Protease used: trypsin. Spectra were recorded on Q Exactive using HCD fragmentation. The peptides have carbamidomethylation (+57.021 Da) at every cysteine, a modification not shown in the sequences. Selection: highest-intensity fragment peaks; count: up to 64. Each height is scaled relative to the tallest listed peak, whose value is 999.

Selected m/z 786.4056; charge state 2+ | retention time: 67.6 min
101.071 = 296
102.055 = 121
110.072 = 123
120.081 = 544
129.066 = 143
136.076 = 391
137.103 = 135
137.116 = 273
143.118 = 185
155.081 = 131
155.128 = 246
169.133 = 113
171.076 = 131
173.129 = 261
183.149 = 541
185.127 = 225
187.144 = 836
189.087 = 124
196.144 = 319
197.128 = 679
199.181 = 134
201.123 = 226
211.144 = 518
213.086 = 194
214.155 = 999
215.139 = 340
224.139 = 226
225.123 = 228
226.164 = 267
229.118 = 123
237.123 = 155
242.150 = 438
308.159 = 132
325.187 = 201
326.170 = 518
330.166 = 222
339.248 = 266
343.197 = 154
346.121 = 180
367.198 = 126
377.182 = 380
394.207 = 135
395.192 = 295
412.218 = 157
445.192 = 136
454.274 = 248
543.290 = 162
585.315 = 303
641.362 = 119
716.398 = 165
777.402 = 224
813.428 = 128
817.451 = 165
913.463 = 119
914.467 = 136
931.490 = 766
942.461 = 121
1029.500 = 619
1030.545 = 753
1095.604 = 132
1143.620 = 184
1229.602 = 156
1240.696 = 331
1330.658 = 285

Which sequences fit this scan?
QLTSISEEVMDLAK(+8)
Estimated confidence: almost certain, 99%

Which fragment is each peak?
  101.071 a1
  102.055 imm E
  137.116 y1-H2O
  155.128 y1
  214.155 a2
  224.139 b2-H2O
  225.123 b2-NH3
  226.164 y2
  242.150 b2
  325.187 b3-H2O
  326.170 b3-NH3
  330.166 ISE internal
  339.248 y3
  343.197 b3
  346.121 SEE internal
  412.218 b4-H2O
  445.192 SEEV internal
  454.274 y4
  585.315 y5
  777.402 precursor-H2O++
  813.428 y7
  942.461 y8
  1029.500 y9
  1330.658 y12